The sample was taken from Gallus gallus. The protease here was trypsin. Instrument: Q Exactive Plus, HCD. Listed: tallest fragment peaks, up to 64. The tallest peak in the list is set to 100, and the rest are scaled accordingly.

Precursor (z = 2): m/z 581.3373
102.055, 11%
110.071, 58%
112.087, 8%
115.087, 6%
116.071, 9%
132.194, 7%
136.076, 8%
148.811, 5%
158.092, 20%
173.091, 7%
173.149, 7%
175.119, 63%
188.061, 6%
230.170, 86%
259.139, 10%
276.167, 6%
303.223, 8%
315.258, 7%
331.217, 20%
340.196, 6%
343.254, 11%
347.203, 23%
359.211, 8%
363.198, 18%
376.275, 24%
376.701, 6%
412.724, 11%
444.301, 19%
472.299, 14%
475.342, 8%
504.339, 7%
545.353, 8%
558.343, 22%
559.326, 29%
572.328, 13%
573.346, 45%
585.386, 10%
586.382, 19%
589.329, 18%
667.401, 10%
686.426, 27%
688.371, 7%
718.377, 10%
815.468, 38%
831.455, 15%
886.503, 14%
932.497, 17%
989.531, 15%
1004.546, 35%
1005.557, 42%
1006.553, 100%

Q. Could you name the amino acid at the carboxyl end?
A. Arginine, R.

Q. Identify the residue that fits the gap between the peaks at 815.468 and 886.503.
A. With a residue mass of 71.037, alanine (A) matches the gap of 71.035.

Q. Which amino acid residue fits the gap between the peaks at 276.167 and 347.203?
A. Between the peaks lies a gap of 71.036, matching alanine (A), for which the residue mass is 71.037.

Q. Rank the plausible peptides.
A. (+229.16)-TLEIEATR
Conf.: very high

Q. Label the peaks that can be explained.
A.
- imm E, 102.055
- imm R-NH3, 112.087
- y1-NH3, 158.092
- y1, 175.119
- whole tag, 230.170
- y2-NH3, 259.139
- y2, 276.167
- a1, 303.223
- b1, 331.217
- y3, 347.203
- b2, 444.301
- a3, 545.353
- parent-H2O++, 572.328
- b3, 573.346
- y5, 589.329
- b4, 686.426
- y6, 718.377
- b5, 815.468
- y7, 831.455
- b6, 886.503

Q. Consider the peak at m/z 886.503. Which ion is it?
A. m/z 886.503 is b6: the first 6 residues (TLEIEA), charge 1+.

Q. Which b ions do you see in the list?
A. b1, b2, b3, b4, b5 and b6.

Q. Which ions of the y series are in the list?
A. y1, y2, y3, y5, y6 and y7.